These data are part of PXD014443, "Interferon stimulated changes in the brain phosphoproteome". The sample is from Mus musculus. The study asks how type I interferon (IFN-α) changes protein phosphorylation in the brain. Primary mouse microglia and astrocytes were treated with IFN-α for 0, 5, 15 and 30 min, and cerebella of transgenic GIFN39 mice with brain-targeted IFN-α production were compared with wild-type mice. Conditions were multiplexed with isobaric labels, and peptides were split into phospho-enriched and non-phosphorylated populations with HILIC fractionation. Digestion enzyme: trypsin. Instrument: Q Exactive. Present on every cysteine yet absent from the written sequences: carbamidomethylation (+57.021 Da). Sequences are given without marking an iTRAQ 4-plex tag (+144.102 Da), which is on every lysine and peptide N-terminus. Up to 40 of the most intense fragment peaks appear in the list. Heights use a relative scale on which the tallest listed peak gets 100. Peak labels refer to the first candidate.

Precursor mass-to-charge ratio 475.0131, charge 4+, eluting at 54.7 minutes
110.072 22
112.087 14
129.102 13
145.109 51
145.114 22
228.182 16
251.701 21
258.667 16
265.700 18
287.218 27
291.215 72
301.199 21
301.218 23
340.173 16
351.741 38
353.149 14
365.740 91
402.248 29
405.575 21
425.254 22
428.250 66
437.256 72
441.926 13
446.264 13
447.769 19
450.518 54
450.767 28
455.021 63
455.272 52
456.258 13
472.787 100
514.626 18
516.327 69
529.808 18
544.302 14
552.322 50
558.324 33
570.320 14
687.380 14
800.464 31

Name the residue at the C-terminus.
Lysine, i.e. K.

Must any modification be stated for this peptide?
Yes. Reportable: phosphorylation on S9.

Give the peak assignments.
- immonium R-17, 112.087
- tag ion, 145.109
- y3^2, 258.667
- b2^2, 265.700
- y1, 291.215
- b3^2, 301.218
- b4^2, 365.740
- y2-17, 402.248
- b8^3, 405.575
- y6-98^2, 428.250
- prec-98^4, 450.518
- prec-98^4 M+1, 450.767
- b6^2, 472.787
- y3, 516.327
- b7^2, 529.808

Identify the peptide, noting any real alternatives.
1) LKAEVDNRS(ph)PQK (99%)

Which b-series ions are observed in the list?
b2, b3, b4, b6, b7 and b8.

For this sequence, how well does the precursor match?
Expected m/z 475.0122; deviation +2.0 ppm.

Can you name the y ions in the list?
y1 and y3.

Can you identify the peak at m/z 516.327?
That peak, m/z 516.327, is y3: the last 3 residues (PQK), charge 1+.